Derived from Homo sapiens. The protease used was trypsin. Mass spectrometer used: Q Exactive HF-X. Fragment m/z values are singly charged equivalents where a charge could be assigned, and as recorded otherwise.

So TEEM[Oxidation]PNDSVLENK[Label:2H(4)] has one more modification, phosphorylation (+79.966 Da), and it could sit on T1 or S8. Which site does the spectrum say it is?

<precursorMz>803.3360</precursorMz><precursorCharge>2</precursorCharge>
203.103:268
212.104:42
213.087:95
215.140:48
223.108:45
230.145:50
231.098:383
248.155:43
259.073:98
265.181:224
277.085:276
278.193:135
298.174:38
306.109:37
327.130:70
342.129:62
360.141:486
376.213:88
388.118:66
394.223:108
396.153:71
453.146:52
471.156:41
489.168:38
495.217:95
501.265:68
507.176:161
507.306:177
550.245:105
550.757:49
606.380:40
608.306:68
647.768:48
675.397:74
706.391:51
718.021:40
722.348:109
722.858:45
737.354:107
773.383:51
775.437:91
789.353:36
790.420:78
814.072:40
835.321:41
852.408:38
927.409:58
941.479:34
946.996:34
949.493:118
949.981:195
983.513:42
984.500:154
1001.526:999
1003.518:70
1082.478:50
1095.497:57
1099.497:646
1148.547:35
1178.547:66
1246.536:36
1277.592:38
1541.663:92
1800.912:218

S8 bears the modification, and the peptide is TEEM[Oxidation]PNDS[Phospho]VLENK[Label:2H(4)]. The assignment to S8 agrees with b2+ at 231.098, b3+ at 360.141 and y9+ at 1099.497, while the assignment to T1 does not.

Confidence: 99%
Peak identities: y2+ = 265.181, y3+ = 394.223, y4+ = 507.306, y5+ = 606.380, y6+ = 773.383, y9+ = 1099.497, y10+ = 1246.536, b2+ = 231.098, b3+ = 360.141, b4+ = 507.176, y2-NH3+ = 248.155, y3-H2O+ = 376.213, y6-H3PO4+ = 675.397, y7-H3PO4+ = 790.420, y9-H3PO4+ = 1001.526, y9-NH3+ = 1082.478, y9-H3PO4++ = 501.265, y10-H3PO4+ = 1148.547, y11-H3PO4+ = 1277.592, b2-H2O+ = 213.087, b3-H2O+ = 342.129, b4-H2O+ = 489.168, a2+ = 203.103, internal PN = 212.104, internal EM[Oxidation]-H2O = 259.073, internal EM[Oxidation] = 277.085, internal PND = 327.130